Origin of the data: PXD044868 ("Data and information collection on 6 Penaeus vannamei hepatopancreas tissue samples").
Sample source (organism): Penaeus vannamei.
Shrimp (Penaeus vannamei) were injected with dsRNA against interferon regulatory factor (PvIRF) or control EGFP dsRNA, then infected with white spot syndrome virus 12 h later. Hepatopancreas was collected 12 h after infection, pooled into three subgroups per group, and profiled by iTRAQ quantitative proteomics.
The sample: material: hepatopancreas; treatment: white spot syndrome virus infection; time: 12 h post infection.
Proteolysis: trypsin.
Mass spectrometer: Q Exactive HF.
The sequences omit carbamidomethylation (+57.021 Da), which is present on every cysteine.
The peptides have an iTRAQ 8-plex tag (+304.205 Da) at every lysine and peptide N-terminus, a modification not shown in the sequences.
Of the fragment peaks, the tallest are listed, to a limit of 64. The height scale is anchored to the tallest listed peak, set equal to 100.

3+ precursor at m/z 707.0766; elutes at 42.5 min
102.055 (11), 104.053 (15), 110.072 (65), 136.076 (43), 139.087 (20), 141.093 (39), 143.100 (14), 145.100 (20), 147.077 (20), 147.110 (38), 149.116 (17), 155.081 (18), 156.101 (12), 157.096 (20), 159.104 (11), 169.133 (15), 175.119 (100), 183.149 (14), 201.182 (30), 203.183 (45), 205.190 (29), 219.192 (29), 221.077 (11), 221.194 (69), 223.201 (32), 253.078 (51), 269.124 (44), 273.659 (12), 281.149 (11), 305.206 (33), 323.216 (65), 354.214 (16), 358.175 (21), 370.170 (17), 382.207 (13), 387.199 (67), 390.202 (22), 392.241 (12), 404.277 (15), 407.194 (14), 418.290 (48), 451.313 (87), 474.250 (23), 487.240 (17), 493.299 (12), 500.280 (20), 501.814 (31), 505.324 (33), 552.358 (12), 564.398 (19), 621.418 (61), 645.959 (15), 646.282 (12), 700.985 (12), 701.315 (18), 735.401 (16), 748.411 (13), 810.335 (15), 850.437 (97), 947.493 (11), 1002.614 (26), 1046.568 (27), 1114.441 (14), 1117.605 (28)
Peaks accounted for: y1 +K 451.313 | y2 +L 564.398 | y3 +G 621.418 | y7 1002.614 | y7(2+) 501.814 | b1 +L 418.290 | b2 +S 505.324 | b4 +TE 735.401 | b5 +D 850.437 | b6 +P 947.493 | b7 +V 1046.568 | b8 +A 1117.605 | y7-NH3(2+) 493.299 | y12-H2O(2+) 748.411 | internal PGN 269.124 | internal PGNL 382.207 | Imm-E 102.055
Proposed peptide: LSTEDPVAPGNLGLK [firm, 99%]
PTMs: only the fixed ones
Molecular formula: C80[13C]14H159N23[15N]2O29
Calculated monoisotopic mass: 2118.2146 Da
Error: -3.1 ppm
Bonds covered: 10 of 14
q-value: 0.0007
Species: Penaeus vannamei
Measured neutral mass: 2118.208 Da
Specificity: one end was not made by the enzyme
Order not fixed by the main ion series: T3-E4, P9-L12